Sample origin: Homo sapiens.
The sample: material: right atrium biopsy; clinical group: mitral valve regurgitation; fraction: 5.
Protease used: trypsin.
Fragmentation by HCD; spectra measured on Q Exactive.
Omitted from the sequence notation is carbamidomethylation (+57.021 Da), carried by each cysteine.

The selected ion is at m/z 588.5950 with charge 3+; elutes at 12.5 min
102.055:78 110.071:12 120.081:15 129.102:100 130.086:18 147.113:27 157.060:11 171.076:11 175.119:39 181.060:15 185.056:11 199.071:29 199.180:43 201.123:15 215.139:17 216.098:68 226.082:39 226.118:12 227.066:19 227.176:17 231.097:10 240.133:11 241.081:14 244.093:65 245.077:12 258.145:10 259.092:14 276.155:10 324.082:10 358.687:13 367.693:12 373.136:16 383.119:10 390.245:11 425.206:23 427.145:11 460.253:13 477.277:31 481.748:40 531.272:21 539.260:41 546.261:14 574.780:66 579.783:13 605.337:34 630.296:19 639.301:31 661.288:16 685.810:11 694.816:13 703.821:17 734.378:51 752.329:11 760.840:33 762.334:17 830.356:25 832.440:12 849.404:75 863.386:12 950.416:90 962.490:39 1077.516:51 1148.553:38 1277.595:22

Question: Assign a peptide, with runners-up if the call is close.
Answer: NENEEADLDEQSSKR - firm

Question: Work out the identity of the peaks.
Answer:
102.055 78 imm E
110.071 12 unassigned
120.081 15 unassigned
129.102 100 unassigned
130.086 18 unassigned
147.113 27 unassigned
157.060 11 unassigned
171.076 11 unassigned
175.119 39 y1
181.060 15 unassigned
185.056 11 unassigned
199.071 29 unassigned
199.180 43 unassigned
201.123 15 unassigned
215.139 17 unassigned
216.098 68 a2
226.082 39 b2-H2O
226.118 12 unassigned
227.066 19 b2-NH3
227.176 17 unassigned
231.097 10 int EE-CO
240.133 11 unassigned
241.081 14 int EE-H2O
244.093 65 b2
245.077 12 int DE
258.145 10 unassigned
259.092 14 int EE
276.155 10 unassigned
324.082 10 unassigned
358.687 13 y6-H2O^2
367.693 12 y6^2
373.136 16 int ENE
383.119 10 unassigned
390.245 11 y3
425.206 23 y7^2
427.145 11 unassigned
460.253 13 y4-NH3
477.277 31 y4
481.748 40 y8^2
531.272 21 unassigned
539.260 41 y9^2
546.261 14 unassigned
574.780 66 y10^2
579.783 13 unassigned
605.337 34 y5
630.296 19 y11-H2O^2
639.301 31 y11^2
661.288 16 unassigned
685.810 11 unassigned
694.816 13 y12-H2O^2
703.821 17 y12^2
734.378 51 y6
752.329 11 y13-NH3^2
760.840 33 y13^2
762.334 17 unassigned
830.356 25 unassigned
832.440 12 unassigned
849.404 75 y7
863.386 12 unassigned
950.416 90 unassigned
962.490 39 y8
1077.516 51 y9
1148.553 38 y10
1277.595 22 y11

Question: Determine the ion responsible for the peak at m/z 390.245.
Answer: The peak at m/z 390.245 belongs to y3, i.e. the last 3 residues (SKR), charge 1+.